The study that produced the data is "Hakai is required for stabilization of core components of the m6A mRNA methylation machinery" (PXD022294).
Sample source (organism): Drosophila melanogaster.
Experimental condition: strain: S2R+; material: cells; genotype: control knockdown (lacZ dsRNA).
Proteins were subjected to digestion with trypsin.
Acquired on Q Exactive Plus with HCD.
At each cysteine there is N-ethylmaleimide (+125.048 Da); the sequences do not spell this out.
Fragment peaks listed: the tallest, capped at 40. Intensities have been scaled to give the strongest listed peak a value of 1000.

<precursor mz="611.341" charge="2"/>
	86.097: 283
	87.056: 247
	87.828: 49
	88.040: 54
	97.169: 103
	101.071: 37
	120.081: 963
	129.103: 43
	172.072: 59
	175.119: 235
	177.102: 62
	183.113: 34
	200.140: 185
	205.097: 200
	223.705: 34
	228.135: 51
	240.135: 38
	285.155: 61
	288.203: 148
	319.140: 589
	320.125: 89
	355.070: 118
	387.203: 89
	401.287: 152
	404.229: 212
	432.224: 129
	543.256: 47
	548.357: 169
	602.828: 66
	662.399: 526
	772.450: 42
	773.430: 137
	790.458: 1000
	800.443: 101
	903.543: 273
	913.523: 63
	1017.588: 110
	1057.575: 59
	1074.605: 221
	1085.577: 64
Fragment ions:
790.458 → y6
120.081 → imm. F
319.140 → b3
662.399 → y5
86.097 → imm. L/I
903.543 → y7
87.056 → imm. N
175.119 → y1
1074.605 → y9
404.229 → a4
205.097 → b2
200.140 → NI-CO internal
548.357 → y4
401.287 → y3
288.203 → y2
773.430 → y6-NH3
432.224 → b4
1017.588 → y8
602.828 → precursor-NH3²⁺
177.102 → a2
285.155 → GNI internal
172.072 → GN internal
1057.575 → y9-NH3
228.135 → NI internal
543.256 → b5-NH3
101.071 → imm. Q
Match: FGNIQNFLLR (0.99)
Matched intensity: 87%; Bond coverage: 9 of 9